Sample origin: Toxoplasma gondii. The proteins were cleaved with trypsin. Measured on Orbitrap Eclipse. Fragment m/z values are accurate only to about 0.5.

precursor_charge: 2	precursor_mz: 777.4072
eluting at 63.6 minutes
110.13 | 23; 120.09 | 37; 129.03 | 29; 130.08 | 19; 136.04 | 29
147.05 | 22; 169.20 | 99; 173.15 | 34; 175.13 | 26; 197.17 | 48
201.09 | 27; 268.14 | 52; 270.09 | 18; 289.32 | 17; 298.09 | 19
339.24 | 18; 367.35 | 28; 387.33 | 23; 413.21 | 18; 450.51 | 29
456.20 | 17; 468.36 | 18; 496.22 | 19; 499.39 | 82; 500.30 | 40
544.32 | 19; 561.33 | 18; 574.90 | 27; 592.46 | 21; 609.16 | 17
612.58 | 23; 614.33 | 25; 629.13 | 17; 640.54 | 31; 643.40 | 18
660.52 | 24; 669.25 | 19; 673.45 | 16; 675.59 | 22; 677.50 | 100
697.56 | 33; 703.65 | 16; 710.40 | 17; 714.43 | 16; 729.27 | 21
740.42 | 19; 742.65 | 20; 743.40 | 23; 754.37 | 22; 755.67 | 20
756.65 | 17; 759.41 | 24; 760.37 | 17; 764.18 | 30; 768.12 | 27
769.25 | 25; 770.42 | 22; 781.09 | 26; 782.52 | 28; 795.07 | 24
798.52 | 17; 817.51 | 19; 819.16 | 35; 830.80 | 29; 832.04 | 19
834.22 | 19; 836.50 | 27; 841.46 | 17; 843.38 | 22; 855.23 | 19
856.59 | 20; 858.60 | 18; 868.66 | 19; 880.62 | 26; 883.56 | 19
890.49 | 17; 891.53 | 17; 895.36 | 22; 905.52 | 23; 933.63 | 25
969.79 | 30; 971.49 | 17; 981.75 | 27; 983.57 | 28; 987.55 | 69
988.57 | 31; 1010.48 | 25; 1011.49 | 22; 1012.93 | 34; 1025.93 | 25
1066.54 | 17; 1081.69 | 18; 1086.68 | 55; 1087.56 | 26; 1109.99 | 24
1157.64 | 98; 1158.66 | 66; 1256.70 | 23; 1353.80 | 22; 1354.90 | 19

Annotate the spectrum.
147.05: y1 +K, 289.32: y3 +AA, 499.39: y5 +PI, 614.33: y6 +D, 729.27: y7 +D, 858.60: y8 +E, 987.55: y9 +E, 1086.68: y10 +V, 1157.64: y11 +A, 1256.70: y12 +V, 629.13: y12++, 1353.80: y13 +P, 677.50: y13++, 201.09: b2 +SL, 298.09: b3 +P, 468.36: b5 +VA, 841.46: y8-NH3, 173.15: a2, 988.57: y9 isotope, 1087.56: y10 isotope, 1158.66: y11 isotope, 1354.90: y13 isotope

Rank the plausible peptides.
SLPVAVEEDDPIAAK - firm, 99%

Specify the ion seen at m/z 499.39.
Ion y5 is the peak at m/z 499.39: the last 5 residues (PIAAK), charge 1+.

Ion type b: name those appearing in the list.
b2, b3 and b5.

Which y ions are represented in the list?
y1, y3, y5, y6, y7, y8, y9, y10, y11, y12 and y13.

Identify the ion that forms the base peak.
The peak at m/z 677.50 is the ion y13++, which here means the last 13 residues (PVAVEEDDPIAAK), charge 2+.